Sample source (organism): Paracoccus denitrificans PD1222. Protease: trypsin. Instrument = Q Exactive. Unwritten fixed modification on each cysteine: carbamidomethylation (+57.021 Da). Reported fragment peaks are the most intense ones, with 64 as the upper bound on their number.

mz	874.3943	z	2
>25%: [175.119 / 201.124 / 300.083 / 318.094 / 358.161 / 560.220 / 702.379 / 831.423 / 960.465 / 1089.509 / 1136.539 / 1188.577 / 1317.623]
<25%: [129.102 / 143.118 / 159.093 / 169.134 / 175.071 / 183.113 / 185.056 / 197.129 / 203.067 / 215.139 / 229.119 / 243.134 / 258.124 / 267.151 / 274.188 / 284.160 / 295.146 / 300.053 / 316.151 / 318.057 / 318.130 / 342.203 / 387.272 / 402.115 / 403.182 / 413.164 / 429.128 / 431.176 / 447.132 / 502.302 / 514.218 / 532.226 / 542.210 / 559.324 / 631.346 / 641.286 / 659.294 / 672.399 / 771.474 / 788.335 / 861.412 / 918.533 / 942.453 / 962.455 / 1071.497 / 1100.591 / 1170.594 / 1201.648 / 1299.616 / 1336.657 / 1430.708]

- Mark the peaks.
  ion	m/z
y9	1089.51
b3	318.09
y10	1188.58
b3-H2O	300.08
y8	960.47
y11	1317.62
b5	560.22
y1	175.12
y6	702.38
y7	831.42
internal DLE	358.16
internal DL-CO	201.12
y3	387.27
b4	431.18
internal LE	243.13
a4	403.18
internal DL	229.12
y4	502.30
y5	631.35
y9-H2O	1071.50
b2-H2O	185.06
b2	203.07
y11-H2O	1299.62
b5-H2O	542.21
y2	274.19
b6	659.29
internal SDL	316.15
a5	532.23
internal LE-CO	215.14
y12	1430.71
b4-H2O	413.16
a2	175.07
y8-H2O	942.45
b7	788.34
internal LEV	342.20

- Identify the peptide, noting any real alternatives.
  DSDLEVEEEAEDLVR
Estimated confidence: 99%
Other candidates: none found

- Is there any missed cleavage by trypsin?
  Count: 0.